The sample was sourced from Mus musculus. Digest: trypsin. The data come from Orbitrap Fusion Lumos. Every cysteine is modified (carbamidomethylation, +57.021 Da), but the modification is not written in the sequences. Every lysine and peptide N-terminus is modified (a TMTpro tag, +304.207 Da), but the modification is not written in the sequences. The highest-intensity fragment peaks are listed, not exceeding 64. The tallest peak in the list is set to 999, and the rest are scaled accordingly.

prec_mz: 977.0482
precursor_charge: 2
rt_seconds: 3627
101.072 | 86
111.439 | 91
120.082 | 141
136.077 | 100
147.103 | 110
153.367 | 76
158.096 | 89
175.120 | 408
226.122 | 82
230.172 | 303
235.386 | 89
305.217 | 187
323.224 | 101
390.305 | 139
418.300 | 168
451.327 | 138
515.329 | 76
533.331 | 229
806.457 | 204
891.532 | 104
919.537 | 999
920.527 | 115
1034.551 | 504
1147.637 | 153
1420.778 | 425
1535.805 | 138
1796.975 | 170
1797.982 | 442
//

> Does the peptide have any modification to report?
No modifications to list.

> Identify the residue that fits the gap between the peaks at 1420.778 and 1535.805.
The distance between the peaks is 115.027, which fits the residue mass of aspartate (D), 115.027.

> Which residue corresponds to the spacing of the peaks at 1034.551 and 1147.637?
A gap of 113.086 fits leucine or isoleucine (L/I), residue mass 113.084.

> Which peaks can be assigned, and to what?
y1 = 175.120; y4 = 515.329; y6 = 806.457; y11 = 1420.778; y12 = 1535.805; b1 = 418.300; b2 = 533.331; b5 = 919.537; b6 = 1034.551; b7 = 1147.637; y1-NH3 = 158.096; a1 = 390.305; a5 = 891.532; immonium Q = 101.072; immonium Y = 136.077; intact tag = 305.217

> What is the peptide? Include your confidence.
LDCLLDIYQQVLR 0.99